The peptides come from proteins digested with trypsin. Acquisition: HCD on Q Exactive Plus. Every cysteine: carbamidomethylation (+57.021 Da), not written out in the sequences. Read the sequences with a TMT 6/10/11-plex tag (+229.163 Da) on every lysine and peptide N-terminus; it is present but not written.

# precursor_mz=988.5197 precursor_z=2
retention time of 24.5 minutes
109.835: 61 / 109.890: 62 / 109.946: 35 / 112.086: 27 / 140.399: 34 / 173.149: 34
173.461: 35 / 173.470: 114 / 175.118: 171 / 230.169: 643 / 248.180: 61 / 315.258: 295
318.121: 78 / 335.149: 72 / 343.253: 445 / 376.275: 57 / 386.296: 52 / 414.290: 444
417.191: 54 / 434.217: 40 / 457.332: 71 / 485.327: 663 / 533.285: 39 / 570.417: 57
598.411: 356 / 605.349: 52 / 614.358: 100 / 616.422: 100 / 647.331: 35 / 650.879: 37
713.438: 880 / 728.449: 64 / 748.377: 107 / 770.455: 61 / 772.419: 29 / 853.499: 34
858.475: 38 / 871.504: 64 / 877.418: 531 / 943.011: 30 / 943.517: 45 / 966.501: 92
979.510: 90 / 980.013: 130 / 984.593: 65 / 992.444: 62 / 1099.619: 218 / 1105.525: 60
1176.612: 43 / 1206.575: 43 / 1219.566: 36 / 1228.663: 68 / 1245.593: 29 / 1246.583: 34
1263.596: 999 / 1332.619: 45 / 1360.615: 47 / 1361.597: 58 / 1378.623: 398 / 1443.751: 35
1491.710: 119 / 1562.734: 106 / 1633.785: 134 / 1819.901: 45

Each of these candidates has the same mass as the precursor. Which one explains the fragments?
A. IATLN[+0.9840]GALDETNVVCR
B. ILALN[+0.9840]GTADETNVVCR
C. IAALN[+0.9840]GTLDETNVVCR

Candidate C: IAALN[+0.9840]GTLDETNVVCR.

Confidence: confident
Peak assignments:
ion	m/z
imm(R-NH3)	112.086
y1	175.118
intact tag	230.169
a1	315.258
y2-NH3	318.121
y2	335.149
b1	343.253
a2	386.296
b2	414.290
y3-NH3	417.191
y3	434.217
a3	457.332
b3	485.327
y4	533.285
a4	570.417
b4	598.411
y5	647.331
b5	713.438
y6	748.377
b6	770.455
b7-H2O	853.499
b7	871.504
y7	877.418
prec-H2O^2	979.510
prec-H2O^2 13C	980.013
b8	984.593
y8	992.444
b9	1099.619
y9	1105.525
y10	1206.575
b10	1228.663
y11-H2O	1245.593
y11	1263.596
y12-H2O	1360.615
y12-NH3	1361.597
y12	1378.623
b12	1443.751
y13	1491.710
y14	1562.734
y15	1633.785